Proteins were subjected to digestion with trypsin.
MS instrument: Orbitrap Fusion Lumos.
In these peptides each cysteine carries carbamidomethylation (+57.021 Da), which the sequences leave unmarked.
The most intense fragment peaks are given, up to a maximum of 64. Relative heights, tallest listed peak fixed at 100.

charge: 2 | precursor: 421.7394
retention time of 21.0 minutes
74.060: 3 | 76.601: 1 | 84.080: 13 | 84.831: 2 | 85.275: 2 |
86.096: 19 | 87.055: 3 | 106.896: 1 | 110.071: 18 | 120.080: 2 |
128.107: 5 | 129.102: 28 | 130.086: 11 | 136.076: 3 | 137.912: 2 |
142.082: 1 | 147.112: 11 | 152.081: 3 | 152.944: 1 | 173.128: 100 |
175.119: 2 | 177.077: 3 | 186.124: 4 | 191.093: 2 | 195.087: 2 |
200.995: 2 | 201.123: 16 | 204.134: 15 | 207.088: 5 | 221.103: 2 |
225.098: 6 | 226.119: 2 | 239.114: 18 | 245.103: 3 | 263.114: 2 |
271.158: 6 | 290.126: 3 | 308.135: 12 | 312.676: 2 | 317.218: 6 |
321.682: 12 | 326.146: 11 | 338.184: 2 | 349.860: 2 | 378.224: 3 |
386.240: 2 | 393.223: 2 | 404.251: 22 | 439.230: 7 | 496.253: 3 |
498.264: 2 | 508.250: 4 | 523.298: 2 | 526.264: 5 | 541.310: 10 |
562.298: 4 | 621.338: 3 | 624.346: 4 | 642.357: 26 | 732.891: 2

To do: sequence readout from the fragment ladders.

The precursor ion at m/z 421.7394 carries charge 2+, so its neutral mass is 841.464 Da.

Here is the y series, read from the C-terminus and starting from water plus a proton (19.018):
y1 147.112: +128.094 = K
y2 204.134: +57.022 = G
y3 317.218: +113.084 = L/I
y4 404.251: +87.033 = S
y5 541.310: +137.059 = H
y6 642.357: +101.047 = T
From: last y ion; to: whole peptide (MH+); difference: 200.11 = a gap (could be L/I + S, or T + V, in either order)

Start at 1.007 (a proton) and follow the b series from the N-terminus:
b2 201.123: +200.116 = a gap (could be L/I + S, or T + V, in either order)
b4 439.230: +238.107 = a gap (could be H + T, in either order)
b5 526.264: +87.034 = S
Remaining mass between the last b ion and MH+ - H2O: 298.20 = a gap, not read here

Sequence with mass gaps: <200.116>THSLGK. Leu and Ile weigh the same, so both are written L.

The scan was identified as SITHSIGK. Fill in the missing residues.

- SI: calculated 200.116, observed 200.116
The whole peptide comes to 841.466 Da, against 841.464 measured.

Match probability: 0.99
Annotation:
173.13 → a2
129.10 → y1-H2O
642.36 → y6
404.25 → y4
86.10 → L/I immonium
110.07 → H immonium
239.11 → int TH
201.12 → b2
204.13 → y2
84.08 → K-NH3 immonium
321.68 → y6 2+
308.14 → int THS-H2O
130.09 → y1-NH3
326.15 → int THS
147.11 → y1
541.31 → y5
439.23 → b4
271.16 → y5 2+
317.22 → y3
225.10 → int HS
526.26 → b5
207.09 → int HS-H2O
624.35 → y6-H2O
186.12 → y2-H2O
508.25 → b5-H2O
74.06 → T immonium
378.22 → y7 2+
621.34 → b6-H2O
523.30 → y5-H2O
338.18 → int HSI
312.68 → y6-H2O 2+
221.10 → int TH-H2O
386.24 → y4-H2O
498.26 → a5